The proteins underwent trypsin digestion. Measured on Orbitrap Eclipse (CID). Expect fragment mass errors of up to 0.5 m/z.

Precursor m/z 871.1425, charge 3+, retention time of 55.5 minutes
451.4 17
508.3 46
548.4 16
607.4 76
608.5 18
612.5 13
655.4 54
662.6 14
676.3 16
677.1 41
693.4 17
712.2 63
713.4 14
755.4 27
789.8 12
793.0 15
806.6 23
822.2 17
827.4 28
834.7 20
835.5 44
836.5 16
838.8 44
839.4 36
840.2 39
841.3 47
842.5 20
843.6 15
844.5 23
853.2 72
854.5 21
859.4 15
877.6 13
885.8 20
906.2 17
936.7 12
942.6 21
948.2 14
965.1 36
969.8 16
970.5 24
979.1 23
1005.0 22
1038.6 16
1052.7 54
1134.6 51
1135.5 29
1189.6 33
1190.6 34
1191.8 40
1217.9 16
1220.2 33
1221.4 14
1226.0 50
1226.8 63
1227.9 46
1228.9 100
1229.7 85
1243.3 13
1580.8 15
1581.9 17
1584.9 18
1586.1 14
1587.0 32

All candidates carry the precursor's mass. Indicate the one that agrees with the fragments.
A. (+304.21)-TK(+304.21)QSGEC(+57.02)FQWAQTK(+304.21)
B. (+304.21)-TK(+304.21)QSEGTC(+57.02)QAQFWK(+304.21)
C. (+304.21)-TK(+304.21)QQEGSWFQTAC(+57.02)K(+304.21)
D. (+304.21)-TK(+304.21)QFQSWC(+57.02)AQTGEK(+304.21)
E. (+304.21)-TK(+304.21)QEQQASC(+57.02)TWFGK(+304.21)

E, peptide (+304.21)-TK(+304.21)QEQQASC(+57.02)TWFGK(+304.21). The counts of b and y ions that match are 2 for A, 2 for B, 4 for C, 2 for D and 16 for E.

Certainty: almost certain
Annotated peaks: 451.4 y1 | 508.3 y2 | 655.4 y3 | 841.3 y4 | 942.6 y5 | 1189.6 y7 | 548.4 b4(2+) | 612.5 b5(2+) | 676.3 b6(2+) | 712.2 b7(2+) | 755.4 b8(2+) | 835.5 b9(2+) | 979.1 b11(2+) | 1052.7 b12(2+) | 842.5 y4 iso1